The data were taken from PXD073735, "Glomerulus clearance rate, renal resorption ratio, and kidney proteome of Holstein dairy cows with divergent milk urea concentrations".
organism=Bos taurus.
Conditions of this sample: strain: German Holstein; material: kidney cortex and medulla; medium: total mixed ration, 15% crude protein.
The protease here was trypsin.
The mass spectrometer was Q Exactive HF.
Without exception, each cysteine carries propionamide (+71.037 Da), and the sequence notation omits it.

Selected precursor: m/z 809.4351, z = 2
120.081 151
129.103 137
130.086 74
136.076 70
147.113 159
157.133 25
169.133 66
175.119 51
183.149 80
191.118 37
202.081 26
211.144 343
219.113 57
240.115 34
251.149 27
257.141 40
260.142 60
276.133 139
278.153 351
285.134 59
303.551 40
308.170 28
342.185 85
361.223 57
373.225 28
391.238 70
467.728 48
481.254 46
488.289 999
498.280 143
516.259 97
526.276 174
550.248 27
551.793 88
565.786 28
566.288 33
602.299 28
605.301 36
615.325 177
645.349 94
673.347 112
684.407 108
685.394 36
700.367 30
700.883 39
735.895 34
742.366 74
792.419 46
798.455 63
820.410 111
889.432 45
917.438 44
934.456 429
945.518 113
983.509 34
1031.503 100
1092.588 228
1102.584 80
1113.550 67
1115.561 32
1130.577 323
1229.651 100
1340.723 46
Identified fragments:
* 147.11 = y1 +K
* 278.15 = y2 +M
* 391.24 = y3 +L
* 488.29 = y4 +P
* 684.41 = y6 +PV
* 798.46 = y7 +N
* 945.52 = y8 +F
* 1092.59 = y9 +F
* 1229.65 = y10 +H
* 615.33 = y10++
* 735.90 = y13++ +AGL
* 219.11 = b2 +FA
* 276.13 = b3 +G
* 526.28 = b5 +LH
* 673.35 = b6 +F
* 820.41 = b7 +F
* 934.46 = b8 +N
* 467.73 = b8++
* 1031.50 = b9 +P
* 516.26 = b9++
* 1130.58 = b10 +V
* 565.79 = b10++
* 1340.72 = b12 +PL
* 129.10 = y1-H2O
* 130.09 = y1-NH3
* 260.14 = y2-H2O
* 373.23 = y3-H2O
* 917.44 = b8-NH3
* 1113.55 = b10-NH3
* 191.12 = a2
* 498.28 = a5
* 645.35 = a6
* 792.42 = a7
* 1102.58 = a10
* 183.15 = internal PL-CO
* 211.14 = internal PL
* 251.15 = internal LH
* 257.14 = internal HF-CO
* 285.13 = internal HF
* 308.17 = internal GLH
* 342.19 = internal PLM
* 120.08 = imm. F
* 566.29 = b10++ M+1
Best hit: FAGLHFFNPVPLMK
ID confidence: 0.99
Modifications: none
Calculated monoisotopic mass: 1616.8537 Da
Precursor error: +1.2 ppm
Matched intensity: 87%
Observed mass: 1616.856 Da
Residues whose order the peaks leave open: none